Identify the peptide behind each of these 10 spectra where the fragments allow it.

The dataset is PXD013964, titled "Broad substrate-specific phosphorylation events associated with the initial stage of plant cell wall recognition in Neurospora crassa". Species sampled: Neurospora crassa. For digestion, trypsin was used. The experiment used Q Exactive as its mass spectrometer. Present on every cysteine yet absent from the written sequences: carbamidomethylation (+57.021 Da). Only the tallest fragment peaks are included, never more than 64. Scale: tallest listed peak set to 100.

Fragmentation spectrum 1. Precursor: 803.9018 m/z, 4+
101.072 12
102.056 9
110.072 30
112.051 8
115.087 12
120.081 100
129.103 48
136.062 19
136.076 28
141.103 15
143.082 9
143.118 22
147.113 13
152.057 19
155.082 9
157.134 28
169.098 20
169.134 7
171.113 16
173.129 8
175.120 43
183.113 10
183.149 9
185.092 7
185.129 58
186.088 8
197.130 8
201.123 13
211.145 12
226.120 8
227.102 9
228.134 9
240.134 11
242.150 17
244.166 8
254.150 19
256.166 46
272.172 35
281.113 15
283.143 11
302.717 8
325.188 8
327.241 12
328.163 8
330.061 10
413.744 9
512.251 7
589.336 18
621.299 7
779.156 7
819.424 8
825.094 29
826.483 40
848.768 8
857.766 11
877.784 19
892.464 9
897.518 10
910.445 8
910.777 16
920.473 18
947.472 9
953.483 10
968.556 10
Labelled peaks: no assignments
Assignment: no confident match

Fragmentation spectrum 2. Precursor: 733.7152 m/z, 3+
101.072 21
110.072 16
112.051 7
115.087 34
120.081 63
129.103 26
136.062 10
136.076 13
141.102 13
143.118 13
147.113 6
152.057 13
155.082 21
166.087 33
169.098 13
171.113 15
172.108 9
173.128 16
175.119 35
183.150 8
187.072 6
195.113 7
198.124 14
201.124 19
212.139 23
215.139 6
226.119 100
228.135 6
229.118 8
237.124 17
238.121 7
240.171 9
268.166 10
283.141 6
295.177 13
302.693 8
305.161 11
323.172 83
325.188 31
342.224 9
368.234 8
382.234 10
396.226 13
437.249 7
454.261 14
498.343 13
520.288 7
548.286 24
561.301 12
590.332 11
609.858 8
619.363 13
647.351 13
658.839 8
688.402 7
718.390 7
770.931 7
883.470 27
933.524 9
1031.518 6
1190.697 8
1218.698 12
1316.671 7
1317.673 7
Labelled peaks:
166.087 → y1 +F
237.124 → y2 +A
561.301 → y5 +PQV
883.470 → y8 +PPQ
342.224 → b3 +GRK
1316.671 → b13
658.839 → b13²⁺
382.234 → b8-H2O²⁺
1031.518 → b10-H2O
1218.698 → b13-H3PO4
609.858 → b13-H3PO4²⁺
770.931 → b16-H3PO4²⁺
268.166 → int PGL
323.172 → int PPQ
325.188 → int PQV
396.226 → int PQVA
548.286 → int PPQPQ
590.332 → int PGLPPQ
647.351 → int PPQPQV
101.072 → imm Q
120.081 → imm F
1317.673 → b13 isotope
Assignment: GRKPSALAST[+79.9663]PGLPPQPQVAF - 45%; else GRKPS[+79.9663]ALASTPGLPPQPQVAF - 30%; else GRKPSALAS[+79.9663]TPGLPPQPQVAF - 15%
These differ only in where the modification sits.

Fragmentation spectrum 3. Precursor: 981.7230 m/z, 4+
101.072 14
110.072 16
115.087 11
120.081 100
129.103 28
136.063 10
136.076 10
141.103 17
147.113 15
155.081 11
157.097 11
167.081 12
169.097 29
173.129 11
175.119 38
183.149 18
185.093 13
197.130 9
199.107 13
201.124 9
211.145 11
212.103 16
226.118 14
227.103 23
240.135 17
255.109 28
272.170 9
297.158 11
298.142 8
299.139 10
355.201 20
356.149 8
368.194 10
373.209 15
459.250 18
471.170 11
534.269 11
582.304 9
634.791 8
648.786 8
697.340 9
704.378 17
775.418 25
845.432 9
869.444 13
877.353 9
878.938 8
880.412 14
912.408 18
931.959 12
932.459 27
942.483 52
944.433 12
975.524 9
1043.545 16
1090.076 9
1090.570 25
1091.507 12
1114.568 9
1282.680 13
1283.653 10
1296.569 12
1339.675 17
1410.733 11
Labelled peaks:
175.119 → y1 +R
459.250 → y3 +FH
845.432 → y7
942.483 → y8 +P
1043.545 → y9 +T
1114.568 → y10 +A
1339.675 → y13 +GPA
1410.733 → y14 +A
1283.653 → y25²⁺
373.209 → b4
697.340 → y14-NH3²⁺
355.201 → b4-H2O
877.353 → b10-H2O
944.433 → b11-H3PO4
212.103 → int PGG
226.118 → int AGP
240.135 → int PAA
297.158 → int AGPA
101.072 → imm Q
110.072 → imm H
120.081 → imm F
Assignment: TGLTPGGS[+79.9663]GSM[+15.9949]FPAPSPNSTLFAQLAGPAATPGTIDFHR as its M+1 isotope - 35%; else TGLTPGGSGS[+79.9663]M[+15.9949]FPAPSPNSTLFAQLAGPAATPGTIDFHR as its M+1 isotope - 20%; else TGLTPGGSGSM[+15.9949]FPAPS[+79.9663]PNSTLFAQLAGPAATPGTIDFHR as its M+1 isotope - 15%; else TGLT[+79.9663]PGGSGSM[+15.9949]FPAPSPNSTLFAQLAGPAATPGTIDFHR as its M+1 isotope - 10%
These differ only in where the modification sits.

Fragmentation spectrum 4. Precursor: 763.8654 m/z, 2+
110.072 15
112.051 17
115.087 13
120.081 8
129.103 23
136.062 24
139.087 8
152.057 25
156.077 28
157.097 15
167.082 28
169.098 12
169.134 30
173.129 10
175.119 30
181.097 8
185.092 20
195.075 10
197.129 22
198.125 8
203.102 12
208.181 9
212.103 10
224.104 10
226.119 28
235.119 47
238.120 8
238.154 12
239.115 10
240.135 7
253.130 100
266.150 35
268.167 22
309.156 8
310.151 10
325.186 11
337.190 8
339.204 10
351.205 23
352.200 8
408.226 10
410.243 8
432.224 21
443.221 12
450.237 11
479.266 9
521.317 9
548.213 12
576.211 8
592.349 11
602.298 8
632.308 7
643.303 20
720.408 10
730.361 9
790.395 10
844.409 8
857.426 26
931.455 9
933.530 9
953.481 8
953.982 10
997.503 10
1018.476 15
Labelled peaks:
156.077 → y1 +H
253.130 → y2 +P
352.200 → y3 +V
720.408 → y7
933.530 → y10 +AAA
235.119 → y2-H2O
576.211 → b5-H2O
203.102 → a2
110.072 → imm H
Assignment: ETS[+79.9663]PVAAAPVATVPH - 55%; else ET[+79.9663]SPVAAAPVATVPH - 10%
These differ only in where the modification sits.

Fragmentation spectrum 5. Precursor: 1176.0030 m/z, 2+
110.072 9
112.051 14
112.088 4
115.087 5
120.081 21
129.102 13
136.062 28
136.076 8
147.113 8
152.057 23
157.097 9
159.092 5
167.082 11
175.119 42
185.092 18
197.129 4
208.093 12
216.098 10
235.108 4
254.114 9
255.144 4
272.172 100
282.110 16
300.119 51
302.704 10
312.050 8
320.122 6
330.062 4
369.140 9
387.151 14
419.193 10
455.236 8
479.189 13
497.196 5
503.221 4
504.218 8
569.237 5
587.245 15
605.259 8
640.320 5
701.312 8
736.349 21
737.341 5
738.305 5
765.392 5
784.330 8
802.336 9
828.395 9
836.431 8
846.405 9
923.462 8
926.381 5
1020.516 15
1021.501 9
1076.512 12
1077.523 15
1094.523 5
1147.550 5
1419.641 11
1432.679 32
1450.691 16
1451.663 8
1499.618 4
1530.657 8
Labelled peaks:
175.119 → y1 +R
272.172 → y2 +P
926.381 → y8
1530.657 → y14
216.098 → b3 +GAS
255.144 → y2-NH3
455.236 → y4-H3PO4
640.320 → y6-H3PO4
828.395 → y8-H3PO4
1076.512 → y10-H3PO4
1147.550 → y11-H3PO4
1432.679 → y14-H3PO4
497.196 → b6-H2O
802.336 → b9-H2O
282.110 → int PSD-H2O
300.119 → int PSD
320.122 → int DFG
387.151 → int SPSD
605.259 → int PSDFGT
112.088 → imm R-NH3
120.081 → imm F
1077.523 → y10-H3PO4 isotope
Assignment: GASPSDFGTPTSATFSTGQNS[+79.9663]PR as its M+1 isotope - 90%
Cleavages seen: 5 of 22
Residues whose order the peaks leave open: G1-S3, P4-T9, P10-F15, S16-S21

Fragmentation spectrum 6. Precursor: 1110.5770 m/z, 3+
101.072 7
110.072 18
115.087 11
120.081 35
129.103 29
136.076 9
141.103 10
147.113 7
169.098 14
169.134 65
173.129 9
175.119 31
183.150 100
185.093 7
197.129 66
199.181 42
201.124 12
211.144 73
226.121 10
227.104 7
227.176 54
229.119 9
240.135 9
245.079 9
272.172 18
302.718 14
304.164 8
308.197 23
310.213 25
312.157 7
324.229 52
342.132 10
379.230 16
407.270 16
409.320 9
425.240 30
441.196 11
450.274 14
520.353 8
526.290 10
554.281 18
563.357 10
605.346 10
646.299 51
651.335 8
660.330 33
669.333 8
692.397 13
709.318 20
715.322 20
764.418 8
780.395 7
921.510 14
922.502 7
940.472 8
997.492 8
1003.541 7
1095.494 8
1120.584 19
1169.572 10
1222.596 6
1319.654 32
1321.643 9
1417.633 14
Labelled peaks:
175.119 → y1 +R
304.164 → y2 +E
646.299 → y5 +PMN
1417.633 → y12
709.318 → y12²⁺
1169.572 → y22²⁺
227.176 → b2 +LL
324.229 → b3 +P
715.322 → y6-H3PO4
940.472 → y8-H3PO4
997.492 → y9-H3PO4
1222.596 → y11-H3PO4
1319.654 → y12-H3PO4
660.330 → y12-H3PO4²⁺
1120.584 → y22-H3PO4²⁺
199.181 → a2
240.135 → int AAP
308.197 → int PLP
310.213 → int LPV
342.132 → int DEP
425.240 → int PVID
450.274 → int PPLAA
520.353 → int PLPVI
554.281 → int PVIDE
563.357 → int PPLAAI
605.346 → int PPQGPK
651.335 → int PVIDEP
101.072 → imm Q
Assignment: LLPLPVIDEPPLAAIESAAPPQGPKS[+79.9663]PMNER as its M+2 isotope - 90%
Cleavages seen: 7 of 30
Residues whose order the peaks leave open: L4-E9, P10-A19, P20-S26, P27-N29

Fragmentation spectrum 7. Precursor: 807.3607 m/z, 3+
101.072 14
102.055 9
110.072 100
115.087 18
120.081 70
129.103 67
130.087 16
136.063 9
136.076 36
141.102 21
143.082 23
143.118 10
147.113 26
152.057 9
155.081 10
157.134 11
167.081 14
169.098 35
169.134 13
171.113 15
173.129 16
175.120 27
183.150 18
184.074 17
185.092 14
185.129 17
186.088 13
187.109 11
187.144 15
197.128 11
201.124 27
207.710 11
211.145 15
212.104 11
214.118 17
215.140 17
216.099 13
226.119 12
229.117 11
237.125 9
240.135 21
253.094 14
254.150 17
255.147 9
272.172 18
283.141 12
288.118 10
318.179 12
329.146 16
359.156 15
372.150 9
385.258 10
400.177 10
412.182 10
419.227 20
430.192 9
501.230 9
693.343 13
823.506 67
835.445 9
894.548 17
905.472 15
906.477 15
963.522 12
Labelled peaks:
175.120 → y1 +R
272.172 → y2 +P
385.258 → y3 +I
823.506 → y7
894.548 → y8 +A
255.147 → y2-NH3
359.156 → int TEQ
101.072 → imm Q
102.055 → imm E
110.072 → imm H
120.081 → imm F
Assignment: SMHDFM[+15.9949]S[+79.9663]PTEQHAPVLEIPR as its M+2 isotope - 35%; else SM[+15.9949]HDFMS[+79.9663]PTEQHAPVLEIPR as its M+2 isotope - 15%; else S[+79.9663]M[+15.9949]HDFMSPTEQHAPVLEIPR as its M+2 isotope - 10%
These differ only in where the modification sits.

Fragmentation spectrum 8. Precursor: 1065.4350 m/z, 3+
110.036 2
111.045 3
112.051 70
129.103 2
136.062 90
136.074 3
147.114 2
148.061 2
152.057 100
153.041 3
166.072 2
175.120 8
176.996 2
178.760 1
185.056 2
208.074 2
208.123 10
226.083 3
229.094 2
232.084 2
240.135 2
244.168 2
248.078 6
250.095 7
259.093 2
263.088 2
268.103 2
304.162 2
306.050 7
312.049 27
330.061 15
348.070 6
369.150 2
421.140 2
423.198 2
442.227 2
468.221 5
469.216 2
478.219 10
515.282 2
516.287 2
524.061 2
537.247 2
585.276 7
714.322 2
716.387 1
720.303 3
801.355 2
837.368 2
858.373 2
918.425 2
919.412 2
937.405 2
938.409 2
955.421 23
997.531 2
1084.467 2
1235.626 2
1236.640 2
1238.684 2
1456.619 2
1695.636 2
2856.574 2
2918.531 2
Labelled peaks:
175.120 → y1 +R
304.162 → y2 +E
585.276 → y5 +GSH
714.322 → y6 +E
801.355 → y7 +S
858.373 → y8 +G
955.421 → y9 +P
478.219 → y9²⁺
1084.467 → y10 +E
1456.619 → y15
937.405 → y9-H2O
938.409 → y9-NH3
469.216 → y9-H2O²⁺
720.303 → y15-NH3²⁺
369.150 → b6-H3PO4
468.221 → b7-H3PO4
Assignment: AGGGGS[+79.9663]VSGSGVGGPGSAAGGGDGGGSNEPGSEGSHER as its M+2 isotope - 30%; else AGGGGSVSGSGVGGPGS[+79.9663]AAGGGDGGGSNEPGSEGSHER as its M+2 isotope - 20%; else AGGGGSVSGS[+79.9663]GVGGPGSAAGGGDGGGSNEPGSEGSHER as its M+2 isotope - 20%; else AGGGGSVS[+79.9663]GSGVGGPGSAAGGGDGGGSNEPGSEGSHER as its M+2 isotope - 15%
These differ only in where the modification sits.

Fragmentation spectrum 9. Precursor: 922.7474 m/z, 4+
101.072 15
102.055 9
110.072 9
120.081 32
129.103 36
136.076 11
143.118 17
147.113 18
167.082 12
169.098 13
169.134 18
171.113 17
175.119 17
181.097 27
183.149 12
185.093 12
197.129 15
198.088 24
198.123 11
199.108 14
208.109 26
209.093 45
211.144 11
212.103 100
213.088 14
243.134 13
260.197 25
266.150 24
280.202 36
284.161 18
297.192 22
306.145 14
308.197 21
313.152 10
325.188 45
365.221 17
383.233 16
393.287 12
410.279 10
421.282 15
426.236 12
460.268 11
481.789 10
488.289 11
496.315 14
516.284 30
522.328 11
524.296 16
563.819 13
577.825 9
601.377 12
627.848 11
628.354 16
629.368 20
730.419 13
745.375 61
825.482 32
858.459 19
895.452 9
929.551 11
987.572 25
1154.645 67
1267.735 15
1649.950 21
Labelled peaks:
147.113 → y1 +K
260.197 → y2 +L
745.375 → y7
858.459 → y8 +L
1154.645 → y11 +PAK
577.825 → y11²⁺
1267.735 → y12 +L
1649.950 → y16
825.482 → y16²⁺
987.572 → y19²⁺ +PNL
129.103 → y1-H2O
208.109 → b2-H2O
209.093 → b2-NH3
306.145 → b3-NH3
516.284 → b5-NH3
629.368 → b6-NH3
730.419 → b7-NH3
929.551 → b9-H2O
101.072 → a1
198.123 → a2
266.150 → int PVS-H2O
284.161 → int PVS
297.192 → int PAK
308.197 → int PPL
325.188 → int PNL
383.233 → int PVSV
410.279 → int LPAK
421.282 → int PPLI
496.315 → int PVSVL
522.328 → int PPLIT
102.055 → imm E
Assignment: QPPPLITSLQSAGLET[+79.9663]PNLPVSVLPAKLPSEGDLK as its M+1 isotope - 20%; else QPPPLITS[+79.9663]LQSAGLETPNLPVSVLPAKLPSEGDLK as its M+1 isotope - 15%; else QPPPLITSLQS[+79.9663]AGLETPNLPVSVLPAKLPSEGDLK as its M+1 isotope - 15%
These differ only in where the modification sits.

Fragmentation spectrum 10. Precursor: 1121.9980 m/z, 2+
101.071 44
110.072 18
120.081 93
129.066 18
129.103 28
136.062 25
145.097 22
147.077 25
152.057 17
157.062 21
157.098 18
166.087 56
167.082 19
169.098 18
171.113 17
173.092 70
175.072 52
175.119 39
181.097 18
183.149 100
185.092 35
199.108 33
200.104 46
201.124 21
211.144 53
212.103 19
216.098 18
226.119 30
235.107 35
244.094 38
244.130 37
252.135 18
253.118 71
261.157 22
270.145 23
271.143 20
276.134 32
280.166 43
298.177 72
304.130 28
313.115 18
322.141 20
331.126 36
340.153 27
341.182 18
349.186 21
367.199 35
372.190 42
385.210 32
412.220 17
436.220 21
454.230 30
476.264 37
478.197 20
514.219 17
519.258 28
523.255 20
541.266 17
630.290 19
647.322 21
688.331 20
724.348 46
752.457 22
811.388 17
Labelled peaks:
166.087 → y1 +F
253.118 → y2 +S
340.153 → y3 +S
514.219 → y5 +SS
724.348 → y7 +PI
811.388 → y8 +S
173.092 → b2 +TA
244.130 → b3 +A
372.190 → b4 +Q
519.258 → b5 +F
235.107 → y2-H2O
322.141 → y3-H2O
226.119 → b3-H2O
688.331 → b7-NH3
145.097 → a2
271.143 → int AAQ
280.166 → int SPI-H2O
298.177 → int SPI
385.210 → int SPIS
101.071 → imm Q
120.081 → imm F
Assignment: TAAQFSVS[+79.9663]PSTFQSPISSSSF - 75%; else TAAQFSVSPS[+79.9663]TFQSPISSSSF - 10%; else TAAQFSVSPST[+79.9663]FQSPISSSSF - 5%
These differ only in where the modification sits.